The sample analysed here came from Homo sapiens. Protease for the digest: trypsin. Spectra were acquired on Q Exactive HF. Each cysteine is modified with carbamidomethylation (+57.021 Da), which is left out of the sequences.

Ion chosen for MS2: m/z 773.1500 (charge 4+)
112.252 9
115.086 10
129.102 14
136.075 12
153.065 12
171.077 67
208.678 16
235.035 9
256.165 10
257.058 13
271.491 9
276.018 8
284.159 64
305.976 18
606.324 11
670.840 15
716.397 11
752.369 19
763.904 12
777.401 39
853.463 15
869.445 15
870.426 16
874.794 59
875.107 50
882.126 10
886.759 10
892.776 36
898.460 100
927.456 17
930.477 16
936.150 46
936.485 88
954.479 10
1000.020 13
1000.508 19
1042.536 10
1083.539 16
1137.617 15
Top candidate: (+42.01)-AGLLAGDRLVEVNGENVEKETHQQVVSR, 0.35
Observed mass: 3088.571 Da
Identified fragments:
112.252 9 ?
115.086 10 ?
129.102 14 ?
136.075 12 ?
153.065 12 b2-H2O
171.077 67 b2
208.678 16 ?
235.035 9 ?
256.165 10 a3
257.058 13 ?
271.491 9 ?
276.018 8 ?
284.159 64 b3
305.976 18 ?
606.324 11 y10++
670.840 15 y11++
716.397 11 y6
752.369 19 ?
763.904 12 ?
777.401 39 y13++
853.463 15 y7
869.445 15 ?
870.426 16 y15++
874.794 59 y23+++
875.107 50 ?
882.126 10 ?
886.759 10 ?
892.776 36 ?
898.460 100 y24+++
927.456 17 y16++
930.477 16 ?
936.150 46 y25+++
936.485 88 y8-H2O
954.479 10 ?
1000.020 13 ?
1000.508 19 ?
1042.536 10 ?
1083.539 16 y9
1137.617 15 b11